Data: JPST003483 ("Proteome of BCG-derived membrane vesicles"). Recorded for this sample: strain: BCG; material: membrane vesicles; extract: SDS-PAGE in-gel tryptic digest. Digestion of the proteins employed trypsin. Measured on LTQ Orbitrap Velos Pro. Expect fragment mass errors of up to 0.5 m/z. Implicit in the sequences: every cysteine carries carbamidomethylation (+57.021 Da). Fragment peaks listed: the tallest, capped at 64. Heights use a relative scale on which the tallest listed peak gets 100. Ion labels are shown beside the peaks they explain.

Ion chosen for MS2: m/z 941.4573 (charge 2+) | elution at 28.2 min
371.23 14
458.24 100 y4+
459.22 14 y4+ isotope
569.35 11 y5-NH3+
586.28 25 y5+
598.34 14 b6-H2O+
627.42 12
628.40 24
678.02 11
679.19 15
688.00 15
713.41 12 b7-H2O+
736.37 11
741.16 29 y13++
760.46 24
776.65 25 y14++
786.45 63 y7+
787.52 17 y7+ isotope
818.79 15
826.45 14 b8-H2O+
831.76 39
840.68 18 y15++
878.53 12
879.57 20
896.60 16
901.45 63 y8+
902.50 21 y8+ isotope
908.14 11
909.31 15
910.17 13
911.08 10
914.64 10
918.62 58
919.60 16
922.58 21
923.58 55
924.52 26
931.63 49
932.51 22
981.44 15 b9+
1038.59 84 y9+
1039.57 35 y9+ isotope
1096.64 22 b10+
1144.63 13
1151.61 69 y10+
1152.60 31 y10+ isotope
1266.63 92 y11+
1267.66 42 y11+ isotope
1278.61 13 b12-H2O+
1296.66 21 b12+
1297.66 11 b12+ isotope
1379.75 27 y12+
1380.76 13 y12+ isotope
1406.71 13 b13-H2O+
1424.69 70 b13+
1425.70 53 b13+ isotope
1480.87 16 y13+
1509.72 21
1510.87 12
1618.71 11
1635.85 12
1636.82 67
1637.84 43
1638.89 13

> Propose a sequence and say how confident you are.
AMQATIDLHDSLQPGER (99%)

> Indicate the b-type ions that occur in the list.
b9, b10, b12 and b13.

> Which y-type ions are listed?
y4, y5, y7, y8, y9, y10, y11, y12, y13, y14 and y15.